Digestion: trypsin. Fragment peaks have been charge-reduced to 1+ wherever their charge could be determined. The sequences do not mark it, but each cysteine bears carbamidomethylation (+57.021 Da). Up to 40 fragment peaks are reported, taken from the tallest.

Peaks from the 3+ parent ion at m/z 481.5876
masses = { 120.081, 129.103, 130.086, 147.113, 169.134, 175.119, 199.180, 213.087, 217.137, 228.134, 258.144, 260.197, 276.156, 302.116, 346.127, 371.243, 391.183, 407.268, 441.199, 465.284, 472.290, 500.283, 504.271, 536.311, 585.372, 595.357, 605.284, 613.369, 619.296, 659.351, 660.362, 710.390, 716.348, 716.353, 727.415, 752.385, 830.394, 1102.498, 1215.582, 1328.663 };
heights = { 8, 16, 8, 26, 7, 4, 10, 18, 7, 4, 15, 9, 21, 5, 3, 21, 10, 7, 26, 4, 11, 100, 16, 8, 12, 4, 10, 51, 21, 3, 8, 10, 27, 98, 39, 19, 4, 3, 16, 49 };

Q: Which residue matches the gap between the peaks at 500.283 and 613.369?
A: Delta = 113.086; match: leucine or isoleucine (L/I) (residue mass 113.084).

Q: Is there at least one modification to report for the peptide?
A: No.

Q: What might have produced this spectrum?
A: RTLELNPDIDEK, probability 99%

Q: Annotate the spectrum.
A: y1-H2O (129.103), y1-NH3 (130.086), y1 (147.113), internal PD (213.087), internal LN (228.134), y2-H2O (258.144), y2 (276.156), b3 (371.243), y3 (391.183), internal PDID (441.199), a4 (472.290), b4 (500.283), y4 (504.271), a5 (585.372), b5-H2O (595.357), b5 (613.369), y5 (619.296), b6-NH3 (710.390), y6 (716.348), b6 (727.415), y7 (830.394)

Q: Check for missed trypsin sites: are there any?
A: No cut occurred after R1, so the count is 1.